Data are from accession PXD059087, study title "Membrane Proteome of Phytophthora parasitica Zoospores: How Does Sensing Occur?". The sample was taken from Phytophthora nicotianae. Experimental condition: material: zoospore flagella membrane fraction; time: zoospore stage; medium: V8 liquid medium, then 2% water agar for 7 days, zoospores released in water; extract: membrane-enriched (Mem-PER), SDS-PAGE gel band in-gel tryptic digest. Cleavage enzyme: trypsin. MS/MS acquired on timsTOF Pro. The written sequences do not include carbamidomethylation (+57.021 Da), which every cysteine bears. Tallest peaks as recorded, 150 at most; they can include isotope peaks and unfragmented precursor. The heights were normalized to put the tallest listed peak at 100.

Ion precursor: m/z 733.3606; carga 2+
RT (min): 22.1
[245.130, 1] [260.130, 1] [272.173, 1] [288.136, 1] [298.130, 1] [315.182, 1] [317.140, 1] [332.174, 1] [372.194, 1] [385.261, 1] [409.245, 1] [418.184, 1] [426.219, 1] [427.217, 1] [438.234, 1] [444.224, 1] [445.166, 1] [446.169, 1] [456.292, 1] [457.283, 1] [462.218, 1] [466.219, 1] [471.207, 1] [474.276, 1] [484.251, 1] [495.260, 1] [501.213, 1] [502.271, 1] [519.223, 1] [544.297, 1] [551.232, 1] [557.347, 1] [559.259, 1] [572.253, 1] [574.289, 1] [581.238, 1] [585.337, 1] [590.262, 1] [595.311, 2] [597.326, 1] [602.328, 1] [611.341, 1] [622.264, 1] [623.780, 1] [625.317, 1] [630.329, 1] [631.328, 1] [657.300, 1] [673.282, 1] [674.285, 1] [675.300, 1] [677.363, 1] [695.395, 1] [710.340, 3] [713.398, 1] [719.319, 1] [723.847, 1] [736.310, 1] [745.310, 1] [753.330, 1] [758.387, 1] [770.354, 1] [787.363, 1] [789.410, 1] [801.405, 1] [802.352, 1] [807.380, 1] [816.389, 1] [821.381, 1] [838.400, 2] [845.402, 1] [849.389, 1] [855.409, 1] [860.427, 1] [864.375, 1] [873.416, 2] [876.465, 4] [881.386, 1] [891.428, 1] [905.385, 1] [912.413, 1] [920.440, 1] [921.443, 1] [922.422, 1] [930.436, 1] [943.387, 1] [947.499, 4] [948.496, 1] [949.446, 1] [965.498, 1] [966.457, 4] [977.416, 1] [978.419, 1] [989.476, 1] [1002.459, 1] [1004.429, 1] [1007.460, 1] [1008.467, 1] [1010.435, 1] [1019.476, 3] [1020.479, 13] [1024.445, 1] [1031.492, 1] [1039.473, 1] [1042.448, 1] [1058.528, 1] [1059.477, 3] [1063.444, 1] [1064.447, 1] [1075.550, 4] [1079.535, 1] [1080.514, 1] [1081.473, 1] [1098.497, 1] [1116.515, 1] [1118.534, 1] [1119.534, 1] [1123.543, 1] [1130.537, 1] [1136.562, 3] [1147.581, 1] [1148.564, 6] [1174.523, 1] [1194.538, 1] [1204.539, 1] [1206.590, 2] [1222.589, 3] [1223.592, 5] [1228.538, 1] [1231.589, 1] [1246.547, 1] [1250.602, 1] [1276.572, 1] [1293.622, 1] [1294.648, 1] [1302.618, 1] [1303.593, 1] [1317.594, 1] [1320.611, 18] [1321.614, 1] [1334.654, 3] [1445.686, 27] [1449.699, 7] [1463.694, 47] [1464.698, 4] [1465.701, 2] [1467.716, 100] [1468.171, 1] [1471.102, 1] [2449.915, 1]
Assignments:
m/z 272.17: y(2)
m/z 385.26: y(3)
m/z 456.29: y(4)
m/z 585.34: y(5)
m/z 713.40: y(6)
m/z 876.47: y(7)
m/z 947.50: y(8)
m/z 1075.55: y(9)
m/z 1206.59: y(10)
m/z 1293.62: y(11)
m/z 260.13: b(3)
m/z 519.22: b(5)
m/z 590.26: b(6)
m/z 753.33: b(7)
m/z 881.39: b(8)
m/z 1010.44: b(9)
m/z 1081.47: b(10)
m/z 1194.54: b(11)
m/z 695.40: y(6)-H2O
m/z 1058.53: y(9)-NH3
m/z 501.21: b(5)-H2O
m/z 572.25: b(6)-H2O
m/z 736.31: b(7)-NH3
m/z 864.38: b(8)-NH3
m/z 1063.44: b(10)-H2O
m/z 948.50: y(8) 13C
m/z 1064.45: b(10)-H2O 13C
Peptide: TASMQAYQEALPR
Conf.: 90%
Mods: none; Share of listed intensity explained: 8%; Backbone bonds with an ion: 10 of 12; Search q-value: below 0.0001
Looks chimeric with: EWKPDMTLDEAK (2+, m/z 731.85): b(3) 444.22, y(4) 462.22, y(8) 922.42, y(9) 1019.48, b(9) 1116.52